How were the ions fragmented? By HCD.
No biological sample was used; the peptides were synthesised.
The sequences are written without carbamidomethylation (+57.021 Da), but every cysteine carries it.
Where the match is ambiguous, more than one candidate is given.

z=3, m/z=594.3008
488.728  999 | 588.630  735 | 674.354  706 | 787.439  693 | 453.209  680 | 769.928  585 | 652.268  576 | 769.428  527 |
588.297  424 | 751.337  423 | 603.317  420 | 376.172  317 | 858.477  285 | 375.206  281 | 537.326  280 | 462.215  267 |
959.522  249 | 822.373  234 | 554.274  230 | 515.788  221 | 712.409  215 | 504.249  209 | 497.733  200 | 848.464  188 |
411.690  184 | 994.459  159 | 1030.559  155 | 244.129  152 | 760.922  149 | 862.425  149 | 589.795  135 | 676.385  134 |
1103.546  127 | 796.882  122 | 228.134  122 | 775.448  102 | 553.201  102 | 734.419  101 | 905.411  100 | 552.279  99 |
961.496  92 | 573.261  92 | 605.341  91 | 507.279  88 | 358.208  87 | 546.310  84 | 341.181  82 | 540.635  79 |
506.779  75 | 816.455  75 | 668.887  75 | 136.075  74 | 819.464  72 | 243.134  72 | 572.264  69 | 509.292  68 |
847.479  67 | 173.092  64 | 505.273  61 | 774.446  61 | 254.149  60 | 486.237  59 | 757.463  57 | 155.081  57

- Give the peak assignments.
  375.206,y(3) +PMK
504.249,y(4) +E
603.317,y(5) +V
674.354,y(6) +A
787.439,y(7) +L
858.477,y(8) +A
959.522,y(9) +T
1030.559,y(10) +A
515.788,y(10)^2+
553.201,b(5)
652.268,b(6) +V
751.337,b(7) +V
376.172,b(7)^2+
822.373,b(8) +A
411.690,b(8)^2+
462.215,b(9)^2+ +T
994.459,b(10) +A
497.733,b(10)^2+
554.274,b(11)^2+ +L
589.795,b(12)^2+ +A
486.237,y(4)-H2O
769.428,y(7)-H2O
506.779,y(10)-H2O^2+
905.411,b(9)-H2O
453.209,b(9)-H2O^2+
488.728,b(10)-H2O^2+
588.297,precursor-H2O^3+
588.630,precursor-NH3^3+
155.081,int AT-H2O
173.092,int AT
244.129,int ATA
507.279,y(10)-H2O^2+ iso1

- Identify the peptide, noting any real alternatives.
  HNADDVVATALAVEPMK - 0.99

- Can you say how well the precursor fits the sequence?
  The deviation from the calculated m/z of 594.3015 is -1.1 ppm.

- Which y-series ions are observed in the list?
  y3, y4, y5, y6, y7, y8, y9 and y10.

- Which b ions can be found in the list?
  b5, b6, b7, b8, b9, b10, b11 and b12.